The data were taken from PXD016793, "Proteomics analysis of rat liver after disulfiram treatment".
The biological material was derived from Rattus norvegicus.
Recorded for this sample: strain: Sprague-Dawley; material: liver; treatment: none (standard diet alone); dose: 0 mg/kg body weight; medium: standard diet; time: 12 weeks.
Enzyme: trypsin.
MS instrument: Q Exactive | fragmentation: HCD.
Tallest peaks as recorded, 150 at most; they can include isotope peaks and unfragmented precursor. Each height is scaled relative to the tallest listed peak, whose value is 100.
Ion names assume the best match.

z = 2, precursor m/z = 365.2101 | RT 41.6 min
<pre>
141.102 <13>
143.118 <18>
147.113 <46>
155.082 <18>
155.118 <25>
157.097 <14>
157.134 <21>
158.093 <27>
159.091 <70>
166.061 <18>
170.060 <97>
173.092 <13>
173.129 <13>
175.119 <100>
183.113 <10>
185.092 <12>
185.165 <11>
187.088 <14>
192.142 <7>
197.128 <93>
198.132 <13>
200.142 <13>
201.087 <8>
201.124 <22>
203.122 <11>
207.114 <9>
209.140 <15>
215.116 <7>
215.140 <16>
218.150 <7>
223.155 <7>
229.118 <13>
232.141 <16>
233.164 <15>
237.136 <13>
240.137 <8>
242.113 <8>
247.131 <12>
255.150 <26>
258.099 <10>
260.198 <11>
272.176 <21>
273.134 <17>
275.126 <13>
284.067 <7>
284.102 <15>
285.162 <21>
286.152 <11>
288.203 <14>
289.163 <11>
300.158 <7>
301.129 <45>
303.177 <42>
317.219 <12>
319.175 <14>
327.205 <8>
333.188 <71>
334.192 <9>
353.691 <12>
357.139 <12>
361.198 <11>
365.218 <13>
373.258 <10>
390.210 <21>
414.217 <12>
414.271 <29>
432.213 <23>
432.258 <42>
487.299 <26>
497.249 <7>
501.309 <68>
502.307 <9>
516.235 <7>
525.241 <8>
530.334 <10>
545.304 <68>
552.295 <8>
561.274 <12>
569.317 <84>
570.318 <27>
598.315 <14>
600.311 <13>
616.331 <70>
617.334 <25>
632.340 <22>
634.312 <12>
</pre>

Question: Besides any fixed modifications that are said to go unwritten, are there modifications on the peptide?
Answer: No, none.

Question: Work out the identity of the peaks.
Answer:
147.11 → y1+
201.12 → a2+
229.12 → b2+
260.20 → y2+
300.16 → y6-NH3++
317.22 → y3+
414.27 → y4+
501.31 → y5+
598.32 → y6-H2O+
616.33 → y6+
617.33 → y6+ iso1

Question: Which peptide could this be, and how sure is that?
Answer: IDSPGLK
Conf.: high, 99%

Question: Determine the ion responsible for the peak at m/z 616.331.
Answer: The signal at m/z 616.331 corresponds to y6+, namely the last 6 residues (DSPGLK), charge 1+.

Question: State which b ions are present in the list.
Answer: b2.